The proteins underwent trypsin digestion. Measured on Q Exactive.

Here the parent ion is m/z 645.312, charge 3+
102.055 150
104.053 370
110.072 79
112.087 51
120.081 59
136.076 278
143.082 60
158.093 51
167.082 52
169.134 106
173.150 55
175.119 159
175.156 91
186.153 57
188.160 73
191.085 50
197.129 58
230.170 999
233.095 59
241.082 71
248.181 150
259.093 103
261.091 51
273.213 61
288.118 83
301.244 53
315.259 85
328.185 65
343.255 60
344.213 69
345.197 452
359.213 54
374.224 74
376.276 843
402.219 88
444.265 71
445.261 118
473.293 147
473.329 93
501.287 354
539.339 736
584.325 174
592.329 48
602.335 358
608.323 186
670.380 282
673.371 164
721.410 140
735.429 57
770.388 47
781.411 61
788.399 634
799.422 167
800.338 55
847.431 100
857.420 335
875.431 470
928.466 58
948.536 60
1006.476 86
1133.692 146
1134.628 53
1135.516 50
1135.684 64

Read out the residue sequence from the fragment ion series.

A neutral mass of 1932.914 Da follows from the precursor at m/z 645.312 with charge 3+.

y series, reading in from the C-terminus, initial value water plus a proton (19.018):
y1 376.276: +357.258 = K(+229.16)
y2 539.339: +163.063 = Y
y3 670.380: +131.041 = M
y4 799.422: +129.042 = E
y5 928.466: +129.044 = E
The whole peptide (MH+) lies 1005.46 above the last y ion, matching a stretch that the mass alone does not identify

Reading from the N-terminal end, the b series starts at a proton (1.007):
b1 345.197: +344.190 = perhaps D, after taking off the terminal +229.16
b2 402.219: +57.022 = G
b3 501.287: +99.068 = V
b4 602.335: +101.048 = T
b5 673.371: +71.036 = A
b6 788.399: +115.028 = D
b7 875.431: +87.032 = S
b8 1006.476: +131.045 = M
b9 1135.516: +129.040 = E

From these steps alone: [344.190]GVTADSMEEMYK(+229.16).

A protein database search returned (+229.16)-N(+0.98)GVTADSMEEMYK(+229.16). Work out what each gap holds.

The gap of 344.190 is (+229.16)-N(+0.98), calculated 344.190.
The whole peptide comes to 1932.921 Da, against 1932.914 measured.

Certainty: 98%
Assigned peaks: y1 = 376.276; y2 = 539.339; y3 = 670.380; y4 = 799.422; y5 = 928.466; b1 = 345.197; b2 = 402.219; b3 = 501.287; b4 = 602.335; b5 = 673.371; b6 = 788.399; b7 = 875.431; b8 = 1006.476; b9 = 1135.516; y4-H2O = 781.411; b4-H2O = 584.325; b6-H2O = 770.388; b7-H2O = 857.420; a2 = 374.224; a3 = 473.293; a7 = 847.431; int(ME-CO) = 233.095; int(EE-H2O) = 241.082; int(EE) = 259.093; int(ME) = 261.091; int(TAD) = 288.118; immonium E = 102.055; immonium M = 104.053; immonium Y = 136.076; cleaved tag = 230.170